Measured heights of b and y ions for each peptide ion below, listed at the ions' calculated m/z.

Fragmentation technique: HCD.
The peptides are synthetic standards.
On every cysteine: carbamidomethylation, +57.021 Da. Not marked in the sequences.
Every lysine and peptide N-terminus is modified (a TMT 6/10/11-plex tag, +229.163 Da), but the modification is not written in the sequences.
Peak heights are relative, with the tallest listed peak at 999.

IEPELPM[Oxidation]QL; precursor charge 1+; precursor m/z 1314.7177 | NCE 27
    343.25 70 b1
    472.30 350 b2
    504.25 260 y4
    569.35 20 b3
    617.33 50 y5
    698.39 290 b4
    811.48 999 b5
    843.43 220 y7
    972.47 50 y8
    1055.56 30 b7
    1183.62 70 b8

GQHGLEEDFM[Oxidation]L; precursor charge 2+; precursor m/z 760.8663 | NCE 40
    279.14 184 y2
    287.19 123 b1
    361.71 384 b5(2+)
    415.25 507 b2
    426.23 676 b6(2+)
    490.75 307 b7(2+)
    548.27 999 b8(2+)
    552.31 477 b3
    609.33 523 b4
    621.80 31 b9(2+)
    722.41 246 b5
    851.46 138 b6
    980.50 77 b7
    1095.53 200 b8

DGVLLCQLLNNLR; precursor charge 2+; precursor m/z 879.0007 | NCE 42
    175.12 539 y1
    288.20 150 y2
    345.20 539 b1
    402.22 529 b2
    501.29 949 b3
    516.29 150 y4
    614.37 999 b4
    629.37 130 y5
    727.46 659 b5
    742.46 120 y6
    870.52 160 y7
    887.49 250 b6
    1015.54 340 b7
    1030.55 240 y8
    1128.63 130 b8
    1143.63 200 y9
    1241.71 30 b9
    1256.71 200 y10
    1355.78 60 y11
    1412.80 370 y12
    1469.80 10 b11

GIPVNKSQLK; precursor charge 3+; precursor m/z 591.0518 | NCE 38
    287.19 440 b1
    376.28 250 y1
    400.28 739 b2
    489.36 140 y2
    497.33 30 b3
    531.36 60 y5(2+)
    534.35 90 b6(2+)
    577.87 90 b7(2+)
    588.38 150 y6(2+)
    596.40 70 b4
    617.42 80 y3
    637.91 40 y7(2+)
    641.90 140 b8(2+)
    686.44 999 y8(2+)
    698.44 70 b9(2+)
    704.45 150 y4
    710.44 30 b5
    742.98 50 y9(2+)
    1175.75 10 y6

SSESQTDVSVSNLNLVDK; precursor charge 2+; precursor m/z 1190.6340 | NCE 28
    317.20 60 b1
    376.28 999 y1
    404.23 50 b2
    491.30 350 y2
    533.28 220 b3
    590.37 190 y3
    620.31 100 b4
    703.46 120 y4
    748.37 160 b5
    817.50 190 y5
    849.42 140 b6
    930.58 90 y6
    964.44 609 b7
    1044.63 80 y7
    1063.51 350 b8
    1131.66 330 y8
    1150.54 170 b9
    1230.73 140 y9
    1249.61 190 b10
    1317.76 290 y10
    1336.64 50 b11
    1416.83 340 y11
    1450.69 50 b12
    1531.85 100 y12
    1563.77 70 b13
    1632.90 50 y13
    1847.99 40 y15